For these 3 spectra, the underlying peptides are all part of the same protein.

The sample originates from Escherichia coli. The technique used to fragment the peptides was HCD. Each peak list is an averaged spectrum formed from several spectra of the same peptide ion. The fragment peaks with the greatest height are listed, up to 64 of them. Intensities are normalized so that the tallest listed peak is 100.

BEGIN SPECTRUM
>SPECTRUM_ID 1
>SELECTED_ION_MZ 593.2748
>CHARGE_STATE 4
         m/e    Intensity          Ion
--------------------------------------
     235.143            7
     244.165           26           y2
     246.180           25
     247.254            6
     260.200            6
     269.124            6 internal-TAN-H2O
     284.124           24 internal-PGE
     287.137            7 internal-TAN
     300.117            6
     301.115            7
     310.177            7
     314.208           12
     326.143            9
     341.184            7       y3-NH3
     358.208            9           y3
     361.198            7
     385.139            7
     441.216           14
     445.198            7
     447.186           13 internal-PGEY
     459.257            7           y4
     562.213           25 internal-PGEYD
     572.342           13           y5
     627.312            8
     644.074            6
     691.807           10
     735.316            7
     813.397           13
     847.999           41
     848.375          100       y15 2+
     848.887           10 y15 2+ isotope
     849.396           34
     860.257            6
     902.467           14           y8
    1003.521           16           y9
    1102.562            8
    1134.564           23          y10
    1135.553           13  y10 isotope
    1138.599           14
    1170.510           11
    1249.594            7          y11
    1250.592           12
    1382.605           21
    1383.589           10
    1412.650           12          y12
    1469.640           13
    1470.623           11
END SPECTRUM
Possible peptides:
1. M(+15.99)TANLQPGEYDMTC(+57.02)GLLTNPK | confident, 98%

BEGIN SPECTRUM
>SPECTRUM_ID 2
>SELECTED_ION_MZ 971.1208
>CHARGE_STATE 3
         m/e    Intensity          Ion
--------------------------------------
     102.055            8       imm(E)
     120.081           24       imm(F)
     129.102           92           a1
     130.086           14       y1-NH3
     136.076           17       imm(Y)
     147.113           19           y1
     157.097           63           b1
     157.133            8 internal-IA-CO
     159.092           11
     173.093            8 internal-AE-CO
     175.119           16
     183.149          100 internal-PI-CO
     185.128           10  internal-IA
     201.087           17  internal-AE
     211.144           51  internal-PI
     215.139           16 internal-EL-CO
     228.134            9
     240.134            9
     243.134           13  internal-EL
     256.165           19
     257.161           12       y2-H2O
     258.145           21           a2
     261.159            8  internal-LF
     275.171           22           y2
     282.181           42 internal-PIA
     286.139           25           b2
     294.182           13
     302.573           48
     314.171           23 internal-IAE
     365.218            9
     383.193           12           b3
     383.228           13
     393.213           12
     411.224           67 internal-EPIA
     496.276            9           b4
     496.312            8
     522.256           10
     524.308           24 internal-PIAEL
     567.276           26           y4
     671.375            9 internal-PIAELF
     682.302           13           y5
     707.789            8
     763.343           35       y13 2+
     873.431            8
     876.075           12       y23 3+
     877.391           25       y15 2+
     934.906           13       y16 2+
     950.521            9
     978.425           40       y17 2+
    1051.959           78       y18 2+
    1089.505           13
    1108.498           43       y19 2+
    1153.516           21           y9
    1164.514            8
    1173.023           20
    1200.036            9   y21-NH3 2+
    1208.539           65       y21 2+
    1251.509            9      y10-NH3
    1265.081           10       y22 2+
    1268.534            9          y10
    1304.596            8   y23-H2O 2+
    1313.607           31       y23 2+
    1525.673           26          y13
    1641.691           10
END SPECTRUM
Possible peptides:
1. (+43.01)-IEPIAELFSDLDGSIDAREDDYEQK | confident, 99%

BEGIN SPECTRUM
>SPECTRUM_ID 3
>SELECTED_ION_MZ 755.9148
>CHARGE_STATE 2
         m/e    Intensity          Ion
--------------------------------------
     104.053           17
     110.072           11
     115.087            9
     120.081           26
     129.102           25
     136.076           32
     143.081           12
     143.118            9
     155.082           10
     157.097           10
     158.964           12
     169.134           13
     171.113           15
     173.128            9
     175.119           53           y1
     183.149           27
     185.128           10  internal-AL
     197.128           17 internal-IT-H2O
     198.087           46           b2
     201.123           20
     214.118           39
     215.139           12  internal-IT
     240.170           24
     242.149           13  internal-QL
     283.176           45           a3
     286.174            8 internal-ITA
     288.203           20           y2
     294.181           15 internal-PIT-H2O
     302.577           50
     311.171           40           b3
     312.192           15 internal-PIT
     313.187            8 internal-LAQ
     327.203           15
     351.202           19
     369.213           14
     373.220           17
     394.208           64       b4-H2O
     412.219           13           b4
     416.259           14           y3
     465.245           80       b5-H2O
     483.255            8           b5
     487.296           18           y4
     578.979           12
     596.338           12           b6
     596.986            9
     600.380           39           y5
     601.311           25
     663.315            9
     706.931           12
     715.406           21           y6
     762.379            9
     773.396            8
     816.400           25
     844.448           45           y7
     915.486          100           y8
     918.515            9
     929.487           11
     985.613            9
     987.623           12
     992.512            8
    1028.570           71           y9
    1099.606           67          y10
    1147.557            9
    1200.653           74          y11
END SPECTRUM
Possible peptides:
1. (+43.01)-GPITALAEDLAQLR | confident, 99%

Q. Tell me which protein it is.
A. Iron uptake system component EfeO (efeO, P0AB24).

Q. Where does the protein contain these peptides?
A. MTANLQPGEYDMTCGLLTNPK (90-110), IEPIAELFSDLDGSIDAREDDYEQK (183-207), GPITALAEDLAQLR (356-369).

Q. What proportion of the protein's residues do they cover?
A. They account for 60 of the protein's 375 residues (16%).